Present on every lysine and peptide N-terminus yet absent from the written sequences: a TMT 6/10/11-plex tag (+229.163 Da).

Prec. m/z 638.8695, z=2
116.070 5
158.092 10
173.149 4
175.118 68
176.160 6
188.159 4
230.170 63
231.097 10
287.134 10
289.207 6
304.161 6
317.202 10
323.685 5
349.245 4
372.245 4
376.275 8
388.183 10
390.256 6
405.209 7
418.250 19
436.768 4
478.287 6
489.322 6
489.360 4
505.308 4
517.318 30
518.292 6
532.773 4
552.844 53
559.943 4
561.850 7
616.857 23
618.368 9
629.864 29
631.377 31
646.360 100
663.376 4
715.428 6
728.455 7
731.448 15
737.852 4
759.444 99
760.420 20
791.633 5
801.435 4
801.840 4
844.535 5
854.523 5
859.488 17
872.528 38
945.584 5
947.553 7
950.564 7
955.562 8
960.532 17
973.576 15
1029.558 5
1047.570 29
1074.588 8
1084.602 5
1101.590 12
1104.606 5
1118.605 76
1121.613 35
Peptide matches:
- STVELLTER (very strong)
Modified residues: only the fixed ones; Theoretical neutral mass: 1275.7237 Da; Precursor mass error: +0.6 ppm; Backbone bonds with an ion: 8 of 8; From protein: Cingulin (CGN, A7YH32); Location: 977-985; Measured neutral mass: 1275.724 Da; Order not fixed by the main ion series: none
Matched peaks: {"158.092": "y1-NH3", "175.118": "y1", "230.170": "intact tag", "231.097": "int. TE", "287.134": "y2-NH3", "289.207": "a1", "304.161": "y2", "317.202": "b1", "388.183": "y3-NH3", "390.256": "a2", "405.209": "y3", "418.250": "b2", "489.322": "a3", "517.318": "b3", "518.292": "y4", "618.368": "a4", "629.864": "parent-H2O++", "631.377": "y5", "646.360": "b4", "731.448": "a5", "759.444": "b5", "760.420": "y6", "844.535": "a6", "854.523": "b6-H2O", "859.488": "y7", "872.528": "b6", "945.584": "a7", "955.562": "b7-H2O", "960.532": "y8", "973.576": "b7", "1084.602": "b8-H2O"}

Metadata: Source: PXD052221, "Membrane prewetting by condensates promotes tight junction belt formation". Organism of origin: Canis lupus familiaris. Time-resolved APEX2 proximity proteomics of ZO-1 in MDCK-II cells after a calcium switch, to follow how tight junction composition changes during belt assembly. Samples are compared with the calcium-depleted state (time zero) using TMT10plex labelling. The sample: strain: MDCK-II. Proteins were subjected to digestion with trypsin. Measured on Orbitrap Fusion Lumos.